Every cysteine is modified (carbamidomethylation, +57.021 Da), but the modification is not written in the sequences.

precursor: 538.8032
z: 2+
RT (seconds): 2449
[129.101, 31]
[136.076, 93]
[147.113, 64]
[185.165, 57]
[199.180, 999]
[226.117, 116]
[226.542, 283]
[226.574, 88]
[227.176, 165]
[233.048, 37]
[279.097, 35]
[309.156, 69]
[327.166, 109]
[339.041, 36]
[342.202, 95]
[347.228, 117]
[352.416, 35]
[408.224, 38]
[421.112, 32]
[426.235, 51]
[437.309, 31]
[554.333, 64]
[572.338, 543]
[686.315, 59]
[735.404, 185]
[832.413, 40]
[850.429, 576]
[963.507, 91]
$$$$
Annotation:
147.113 → y1
347.228 → y3
572.338 → y5
735.404 → y6
850.429 → y7
963.507 → y8
227.176 → b2
342.202 → b3
129.101 → y1-H2O
554.333 → y5-H2O
832.413 → y7-H2O
199.180 → a2
226.117 → internal PQ
279.097 → internal DY
309.156 → internal PQT-H2O
327.166 → internal PQT
426.235 → internal PQTV
136.076 → Y immonium
Best candidate: LIDYPQTVK
Estimated confidence: 0.99
Modified residues: none; Error: +0.5 ppm; Intensity explained: 83%; Bond coverage: 6 of 8; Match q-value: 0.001; Measured neutral mass: 1075.592 Da; Stretches of unproven order: P5-Q6, T7-V8

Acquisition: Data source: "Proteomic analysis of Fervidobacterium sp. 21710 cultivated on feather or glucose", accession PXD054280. Sample details: organism: Fervidobacterium sp; strain: DSM 21710; genome: CP126500. The digesting enzyme was trypsin. The spectra were recorded on Orbitrap Exploris 480.